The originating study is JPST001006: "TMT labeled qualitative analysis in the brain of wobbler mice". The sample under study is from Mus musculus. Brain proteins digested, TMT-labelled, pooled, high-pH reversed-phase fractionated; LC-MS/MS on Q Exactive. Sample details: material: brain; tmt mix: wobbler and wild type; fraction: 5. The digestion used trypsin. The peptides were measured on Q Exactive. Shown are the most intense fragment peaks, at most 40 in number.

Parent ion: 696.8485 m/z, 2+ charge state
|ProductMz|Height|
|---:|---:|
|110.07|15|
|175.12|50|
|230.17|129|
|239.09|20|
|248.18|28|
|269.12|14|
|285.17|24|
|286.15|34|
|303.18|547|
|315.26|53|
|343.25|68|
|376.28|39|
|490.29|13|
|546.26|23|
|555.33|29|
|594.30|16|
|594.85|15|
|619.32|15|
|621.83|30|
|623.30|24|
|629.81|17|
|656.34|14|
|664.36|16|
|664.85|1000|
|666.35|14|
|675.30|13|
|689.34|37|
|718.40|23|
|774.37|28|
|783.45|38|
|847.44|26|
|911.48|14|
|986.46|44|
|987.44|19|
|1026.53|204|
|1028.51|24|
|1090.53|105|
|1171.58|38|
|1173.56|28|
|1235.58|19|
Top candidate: (+229.16)-LM(+15.99)EVEQDQR, probability 99%
PTMs: a TMT 6/10/11-plex tag on the N-terminus and oxidation on M2
Calculated monoisotopic mass: 1391.6918 Da
Mass error: -6.7 ppm
Protein match: CaM kinase-like vesicle-associated protein (Camkv, Q3UHL1)
Protein positions: 266-274
Organism: Mus musculus
Order not shown by the fragments: Q6-D7
Ion assignments: y1+ (175.12) | cleaved tag (230.17) | y2-H2O+ (285.17) | y2-NH3+ (286.15) | y2+ (303.18) | a1+ (315.26) | b1+ (343.25) | b2+ (490.29) | y4+ (546.26) | b3-CH4SO+ (555.33) | b3+ (619.32) | parent-CH4SO++ (664.85) | y5+ (675.30) | b4+ (718.40) | y6+ (774.37) | b5+ (847.44) | b7+ (1090.53)